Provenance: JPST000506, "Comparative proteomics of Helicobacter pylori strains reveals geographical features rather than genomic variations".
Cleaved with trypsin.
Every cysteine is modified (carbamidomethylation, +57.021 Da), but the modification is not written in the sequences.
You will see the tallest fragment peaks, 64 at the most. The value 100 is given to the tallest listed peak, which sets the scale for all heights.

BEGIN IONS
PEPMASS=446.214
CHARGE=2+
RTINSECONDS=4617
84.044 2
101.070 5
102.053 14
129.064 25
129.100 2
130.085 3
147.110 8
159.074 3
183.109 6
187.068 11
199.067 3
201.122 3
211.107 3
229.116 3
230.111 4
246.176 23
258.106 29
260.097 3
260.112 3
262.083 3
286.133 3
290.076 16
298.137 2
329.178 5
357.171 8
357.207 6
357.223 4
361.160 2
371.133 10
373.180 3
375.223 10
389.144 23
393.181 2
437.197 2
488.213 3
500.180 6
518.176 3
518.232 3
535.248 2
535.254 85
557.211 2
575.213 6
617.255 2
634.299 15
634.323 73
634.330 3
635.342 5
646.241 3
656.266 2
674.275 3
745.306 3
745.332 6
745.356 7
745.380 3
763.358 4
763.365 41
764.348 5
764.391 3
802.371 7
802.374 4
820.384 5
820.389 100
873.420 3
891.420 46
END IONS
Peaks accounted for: E-H2O immonium at 84.044, a2 at 101.070, E immonium at 102.053, b2 at 129.064, y1-H2O at 129.100, y1-NH3 at 130.085, y1 at 147.110, internal GE-CO at 159.074, internal GE at 187.068, internal EV-CO at 201.122, internal EV-H2O at 211.107, internal EV at 229.116, a3 at 230.111, y2 at 246.176, b3 at 258.106, internal CE-CO at 262.083, internal CE at 290.076, a4 at 329.178, b4 at 357.171, y3-H2O at 357.207, internal EVC-H2O at 371.133, y6-H2O^2 at 373.180, y3 at 375.223, internal EVC at 389.144, internal VCEV at 488.213, y4-NH3 at 518.232, y4 at 535.254, y5 at 634.323, b6 at 646.241, b7 at 745.306, y6-H2O at 745.356, y6 at 763.365, y7-H2O at 802.374, y7 at 820.389, precursor at 891.420
Candidate: AGEVCEVK
Match confidence: high, 99%
Formula: C36H62N10O14S
Explained intensity: 84%
Backbone bonds with an ion: 7 of 7
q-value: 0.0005
Protein's organism: Helicobacter pylori
Observed mass: 890.413 Da
Order taken from the database: none